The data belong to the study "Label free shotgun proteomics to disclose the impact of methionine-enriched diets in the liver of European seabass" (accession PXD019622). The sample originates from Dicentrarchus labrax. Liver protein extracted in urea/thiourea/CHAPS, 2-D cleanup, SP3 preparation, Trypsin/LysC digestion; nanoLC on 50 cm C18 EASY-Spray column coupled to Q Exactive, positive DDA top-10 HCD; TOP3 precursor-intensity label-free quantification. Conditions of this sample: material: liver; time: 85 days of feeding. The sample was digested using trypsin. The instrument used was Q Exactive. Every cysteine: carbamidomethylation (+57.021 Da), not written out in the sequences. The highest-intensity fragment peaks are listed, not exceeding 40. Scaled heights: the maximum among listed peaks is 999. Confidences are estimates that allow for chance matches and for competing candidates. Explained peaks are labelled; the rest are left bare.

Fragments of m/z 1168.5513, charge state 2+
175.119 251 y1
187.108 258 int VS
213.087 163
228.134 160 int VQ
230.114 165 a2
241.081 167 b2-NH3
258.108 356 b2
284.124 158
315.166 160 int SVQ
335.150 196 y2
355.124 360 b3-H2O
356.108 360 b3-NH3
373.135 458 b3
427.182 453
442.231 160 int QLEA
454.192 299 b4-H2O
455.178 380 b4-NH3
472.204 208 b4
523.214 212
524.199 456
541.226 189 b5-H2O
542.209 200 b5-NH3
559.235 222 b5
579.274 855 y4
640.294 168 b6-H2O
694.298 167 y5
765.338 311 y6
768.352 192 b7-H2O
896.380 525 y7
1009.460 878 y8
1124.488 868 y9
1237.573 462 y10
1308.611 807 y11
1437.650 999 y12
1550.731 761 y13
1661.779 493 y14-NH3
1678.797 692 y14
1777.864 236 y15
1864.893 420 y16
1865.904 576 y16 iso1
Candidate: QEDVSVQLEALDIMADMLCR
Estimated probability: 99%
Modified residues: only the fixed ones
Formula: C96H162N26O35S3
Calculated monoisotopic mass: 2335.0858 Da
Precursor error: +1.0 ppm
Source protein: TATA-binding protein interacting (TIP20) domain-containing protein (cand1, A0A8C4HJM0)
Position in protein: 198-217
Protein's organism: Dicentrarchus labrax